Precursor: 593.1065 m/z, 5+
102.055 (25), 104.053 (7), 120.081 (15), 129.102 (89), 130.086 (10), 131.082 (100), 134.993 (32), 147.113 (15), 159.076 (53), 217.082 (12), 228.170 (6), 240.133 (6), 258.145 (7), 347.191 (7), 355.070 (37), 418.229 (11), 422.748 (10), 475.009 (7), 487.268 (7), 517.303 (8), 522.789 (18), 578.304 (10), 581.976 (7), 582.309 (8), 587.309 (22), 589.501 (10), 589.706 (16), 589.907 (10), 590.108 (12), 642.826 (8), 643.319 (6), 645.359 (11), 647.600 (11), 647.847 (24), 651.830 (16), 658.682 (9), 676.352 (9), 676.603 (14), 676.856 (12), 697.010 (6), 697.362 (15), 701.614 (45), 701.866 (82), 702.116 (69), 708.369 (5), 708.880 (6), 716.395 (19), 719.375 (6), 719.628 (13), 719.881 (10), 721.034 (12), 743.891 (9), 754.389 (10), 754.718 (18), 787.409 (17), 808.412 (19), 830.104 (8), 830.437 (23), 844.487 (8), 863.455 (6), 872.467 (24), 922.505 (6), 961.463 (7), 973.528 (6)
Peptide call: SATDVKVTADMVKEALEEAEKAQVAAEK
Probability correct: 0.99
Other possibilities: n/a
Modifications: none
Formula: C125H213N33O47S
Calculated mass: 2960.5012 Da
Intensity explained: 61%
Protein: Laminin subunit beta-1 (LAMB1, P07942)
Order taken from the database: S1-A2, T3-V5, T8-D10, M11-V12, A26-E27
What each peak is: y1 147.113; y3 347.191; y4 418.229; y5 517.303; y6 645.359; y7 716.395; y8 844.487; y8^2+ 422.748; y9 973.528; y9^2+ 487.268; y10^2+ 522.789; y11^2+ 587.309; y12^2+ 651.830; y13^2+ 708.369; y14^2+ 743.891; y15^2+ 808.412; y16^2+ 872.467; y16^3+ 581.976; y18^3+ 658.682; y21^3+ 754.389; y22^3+ 787.409; y23^3+ 830.104; b2 159.076; b16^2+ 830.437; y1-H2O 129.102; y1-NH3 130.086; y2-H2O 258.145; y11-H2O^2+ 578.304; y12-H2O^2+ 642.826; y12-NH3^2+ 643.319; y16-H2O^2+ 863.455; a2 131.082; prec-H2O^5+ 589.501; prec-NH3^5+ 589.706; internal-TD 217.082; internal-VK 228.170; imm. E 102.055; imm. M 104.053; y16^3+ iso1 582.309; prec-NH3^5+ iso1 589.907; prec-NH3^5+ iso2 590.108; y21^3+ iso1 754.718

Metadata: The sample was obtained from Homo sapiens. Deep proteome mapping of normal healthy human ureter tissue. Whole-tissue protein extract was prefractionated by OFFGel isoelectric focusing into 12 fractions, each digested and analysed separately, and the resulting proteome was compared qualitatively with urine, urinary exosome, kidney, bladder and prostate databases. Recorded for this sample: run type: fraction series; material: ureter tissue; clinical group: healthy; extract: whole tissue protein extract, OFFGel isoelectric focusing prefractionation, tryptic digest; method: Q Exactive, 120 min reversed-phase gradient, DDA; fraction: OFFGel fraction 2. Protease for the digest: trypsin. Fragmentation used: HCD.